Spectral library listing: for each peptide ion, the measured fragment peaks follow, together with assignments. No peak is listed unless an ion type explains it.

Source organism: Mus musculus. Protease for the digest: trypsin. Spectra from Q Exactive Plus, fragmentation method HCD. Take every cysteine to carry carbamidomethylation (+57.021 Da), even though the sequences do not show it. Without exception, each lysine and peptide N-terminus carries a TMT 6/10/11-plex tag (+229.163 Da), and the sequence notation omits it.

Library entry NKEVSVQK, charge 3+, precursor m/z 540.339
230.169 100 "intact tag"
415.759 64 "b(3)^2+"
376.274 39 "y(1)"
504.332 31 "y(2)"
465.293 30 "b(4)^2+"
690.433 29 "y(4)"
508.808 29 "b(5)^2+"
534.667 16 "parent-NH3^3+"
789.497 13 "y(5)"
603.400 13 "y(3)"
622.373 12 "b(7)^2+"
638.403 8 "y(7)^2+"
351.238 8 "b(2)^2+"
344.213 8 "b(1)"
558.344 7 "b(6)^2+"
534.340 7 "parent-H2O^3+"
487.305 7 "y(2)-NH3"
830.512 7 "b(3)"
918.539 6 "y(6)"
499.803 6 "b(5)-H2O^2+"
929.572 5 "b(4)"
101.071 4 "imm(Q)"
Posterior probability: 0.99

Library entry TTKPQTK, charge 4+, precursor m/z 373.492
230.169 100 "intact tag"
395.264 99 "b(3)^2+"
477.321 24 "y(2)"
376.274 20 "y(1)"
588.353 17 "y(3)-NH3"
331.216 11 "b(1)"
432.264 9 "b(2)"
343.206 9 "y(4)-NH3^2+"
226.118 6 "int. PQ"
386.258 4 "b(3)-H2O^2+"
459.311 4 "y(2)-H2O"
303.222 4 "a(1)"
605.376 3 "y(3)"
587.370 3 "y(3)-H2O"
404.268 3 "a(2)"
414.253 3 "b(2)-H2O"
198.123 3 "int. PQ-CO"
507.820 3 "b(5)^2+"
342.715 3 "y(4)-H2O^2+"
Posterior probability: 0.99

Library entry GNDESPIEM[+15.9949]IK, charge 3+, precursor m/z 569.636
376.275 100 "y(1)"
230.170 68 "intact tag"
732.334 26 "b(5)"
714.324 23 "b(5)-H2O"
516.260 21 "b(3)"
489.358 18 "y(2)"
645.302 15 "b(4)"
102.055 12 "imm(E)"
701.439 9 "y(4)-CH4SO"
572.395 9 "y(3)-CH4SO"
704.339 8 "a(5)"
340.186 4 "int. PIE"
636.393 4 "y(3)"
Posterior probability: 0.99

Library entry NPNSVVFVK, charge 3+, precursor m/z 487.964
376.274 100 "y(1)"
475.342 74 "y(2)"
642.338 73 "b(4)"
344.212 70 "b(1)"
120.081 67 "imm(F)"
622.410 63 "y(3)"
230.169 46 "intact tag"
624.328 41 "b(4)-H2O"
741.406 40 "b(5)"
219.148 31 "int. VF-CO"
555.307 28 "b(3)"
721.478 26 "y(4)"
713.411 20 "a(5)"
614.343 16 "a(4)"
840.475 15 "b(6)"
212.102 9 "int. PN"
723.396 7 "b(5)-H2O"
316.217 7 "a(1)"
247.143 7 "int. VF"
724.385 3 "b(5)-NH3"
527.312 3 "a(3)"
441.264 3 "b(2)"
281.123 2 "int. PNS-H2O"
299.134 2 "int. PNS"
359.247 2 "y(1)-NH3"
Posterior probability: 0.99

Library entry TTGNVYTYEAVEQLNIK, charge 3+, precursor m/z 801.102
136.075 100 "imm(Y)"
376.274 88 "y(1)"
230.169 47 "intact tag"
702.395 46 "b(5)"
603.400 43 "y(3)"
865.457 29 "b(6)"
966.504 27 "b(7)"
603.327 26 "b(4)"
948.493 22 "b(7)-H2O"
489.358 22 "y(2)"
293.112 20 "int. YE"
716.483 20 "y(4)"
265.117 16 "int. YT"
237.122 13 "int. YT-CO"
247.106 11 "int. YT-H2O"
973.582 11 "y(6)"
240.097 10 "int. EQ-H2O"
1258.609 10 "b(9)"
394.159 10 "int. TYE"
674.400 9 "a(5)"
844.541 9 "y(5)"
1329.649 7 "b(10)"
258.107 7 "int. EQ"
364.148 6 "int. YEA"
229.117 6 "int. VE"
143.117 6 "int. AV-CO"
827.515 5 "y(5)-NH3"
201.122 5 "int. VE-CO"
171.112 5 "int. AV"
586.374 5 "y(3)-NH3"
102.055 5 "imm(E)"
101.071 5 "imm(Q)"
1129.570 5 "b(8)"
242.149 4 "int. QL"
228.133 4 "int. LN"
201.086 4 "int. EA"
331.216 4 "b(1)"
Posterior probability: 0.99

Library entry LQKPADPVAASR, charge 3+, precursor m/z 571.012
600.344 100 "y(6)"
556.345 98 "b(6)^2+"
230.169 58 "intact tag"
175.118 28 "y(1)"
414.788 19 "b(3)^2+"
343.253 16 "b(1)"
471.311 10 "b(2)"
883.456 9 "y(9)"
158.092 9 "y(1)-NH3"
654.406 8 "b(8)^2+"
268.164 8 "int. PVA"
169.133 7 "int. PV-CO"
245.123 7 "y(2)-NH3"
315.258 7 "a(1)"
284.123 5 "int. PAD"
197.128 5 "int. PV"
582.334 5 "y(6)-H2O"
689.924 5 "b(9)^2+"
262.150 5 "y(2)"
583.320 4 "y(6)-NH3"
112.087 4 "imm(R-NH3)"
339.201 4 "int. PVAA"
498.832 4 "b(5)^2+"
604.872 3 "b(7)^2+"
404.223 3 "y(4)"
641.380 3 "int. KPAD"
685.391 3 "y(11)^2+ 13C"
565.008 3 "parent-H2O^3+"
684.890 3 "y(11)^2+"
Posterior probability: 0.99